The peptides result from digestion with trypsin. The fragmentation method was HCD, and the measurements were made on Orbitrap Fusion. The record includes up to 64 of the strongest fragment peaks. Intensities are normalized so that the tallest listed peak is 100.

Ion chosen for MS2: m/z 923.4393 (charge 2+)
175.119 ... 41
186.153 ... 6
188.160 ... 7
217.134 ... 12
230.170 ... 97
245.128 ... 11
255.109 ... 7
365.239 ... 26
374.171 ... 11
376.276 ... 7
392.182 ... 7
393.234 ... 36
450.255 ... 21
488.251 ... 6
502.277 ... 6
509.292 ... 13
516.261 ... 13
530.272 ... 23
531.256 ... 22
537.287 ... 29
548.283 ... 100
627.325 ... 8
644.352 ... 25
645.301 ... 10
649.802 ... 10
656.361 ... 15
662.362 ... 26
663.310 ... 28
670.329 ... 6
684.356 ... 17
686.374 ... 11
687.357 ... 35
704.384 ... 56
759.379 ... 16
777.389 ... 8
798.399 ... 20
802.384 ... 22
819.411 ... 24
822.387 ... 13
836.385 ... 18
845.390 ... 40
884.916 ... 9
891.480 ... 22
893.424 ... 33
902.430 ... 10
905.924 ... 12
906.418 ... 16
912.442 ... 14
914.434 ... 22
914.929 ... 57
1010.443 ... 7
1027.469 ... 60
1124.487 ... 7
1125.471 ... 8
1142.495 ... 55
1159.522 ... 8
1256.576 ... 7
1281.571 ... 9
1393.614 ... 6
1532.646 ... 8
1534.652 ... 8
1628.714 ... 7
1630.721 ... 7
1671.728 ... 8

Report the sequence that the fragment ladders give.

The precursor has m/z 923.4393 and charge 2+, which gives a neutral mass of 1844.864 Da.

y ladder, starting at 19.018 for water plus a proton, read from the C-terminus:
y1 175.119: +156.101 = R
y 548.283: +373.164 = an unread stretch
y 704.384: +156.101 = R
y 819.411: +115.027 = D
Mass difference, last y ion to MH+: 1026.46 = an unread stretch

The b ions, taken from the N-terminus, build up from a proton (1.007):
b1 393.234: +392.227 = Y with the terminal +229.16
b2 450.255: +57.021 = G
b3 537.287: +87.032 = S
b4 684.356: +147.069 = F
b5 798.399: +114.043 = N
b6 912.442: +114.043 = N
b7 1027.469: +115.027 = D
b8 1142.495: +115.026 = D

Putting the steps together: [TMT6plex]-YGSFNNDDR[373.164 Da]R. This is not a full sequence.

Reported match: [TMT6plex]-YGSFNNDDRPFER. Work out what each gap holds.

PFE weighs 373.164, for the gap of 373.164.
Peptide mass: 1844.864 Da (calculated).

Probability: 99%
Assigned peaks: 548.283 y_4 | 230.170 cleaved tag | 1027.469 b_7 | 914.929 p-17^2 | 704.384 y_5 | 1142.495 b_8 | 175.119 y_1 | 393.234 b_1 | 687.357 y_5-17 | 537.287 b_3 | 365.239 a_1 | 819.411 y_6 | 530.272 y_4-18 | 531.256 y_4-17 | 914.434 p-18^2 | 802.384 y_6-17 | 450.255 b_2 | 798.399 b_5 | 836.385 b_12^2 | 684.356 b_4 | 656.361 a_4 | 912.442 b_6 | 509.292 a_3 | 217.134 int(PF-28) | 245.128 int(PF) | 374.171 int(PFE) | 686.374 y_5-18 | 649.802 b_9^2 | 1281.571 b_9-17 | 1125.471 b_8-17 | 1010.443 b_7-17 | 1124.487 b_8-18